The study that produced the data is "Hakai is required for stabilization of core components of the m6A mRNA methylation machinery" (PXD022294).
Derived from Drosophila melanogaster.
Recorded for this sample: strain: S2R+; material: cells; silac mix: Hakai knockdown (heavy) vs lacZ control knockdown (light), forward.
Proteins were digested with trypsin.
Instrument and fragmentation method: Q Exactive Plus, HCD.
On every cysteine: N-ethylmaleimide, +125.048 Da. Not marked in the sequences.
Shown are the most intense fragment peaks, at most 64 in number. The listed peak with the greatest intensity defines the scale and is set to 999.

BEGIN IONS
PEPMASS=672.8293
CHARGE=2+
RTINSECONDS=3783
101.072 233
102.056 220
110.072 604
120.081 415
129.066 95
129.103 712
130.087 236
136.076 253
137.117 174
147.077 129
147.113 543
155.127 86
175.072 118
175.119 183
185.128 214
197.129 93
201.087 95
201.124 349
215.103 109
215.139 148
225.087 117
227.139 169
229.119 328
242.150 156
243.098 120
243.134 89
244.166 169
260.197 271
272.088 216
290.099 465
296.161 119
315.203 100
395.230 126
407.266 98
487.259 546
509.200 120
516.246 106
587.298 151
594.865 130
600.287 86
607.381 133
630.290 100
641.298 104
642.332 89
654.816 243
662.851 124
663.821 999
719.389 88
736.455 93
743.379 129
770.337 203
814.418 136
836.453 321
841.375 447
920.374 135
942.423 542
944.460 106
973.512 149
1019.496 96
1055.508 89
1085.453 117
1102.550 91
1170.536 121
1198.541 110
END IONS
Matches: {"(ac)-EAEHGGDVTFLK": 0.75}
Peak identities: imm. E at 102.056, imm. H at 110.072, imm. F at 120.081, y1-H2O+ at 129.103, y1-NH3+ at 130.087, y1+ at 147.113, internal AE at 201.087, internal VT at 201.124, a2+ at 215.103, b2-H2O+ at 225.087, b2+ at 243.098, y2+ at 260.197, y3+ at 407.266, y9++ at 487.259, b4+ at 509.200, y11++ at 587.298, y5+ at 607.381, precursor-H2O++ at 663.821, y8+ at 836.453, b9-H2O+ at 920.374, y9+ at 973.512, b10+ at 1085.453, y10+ at 1102.550, b11+ at 1198.541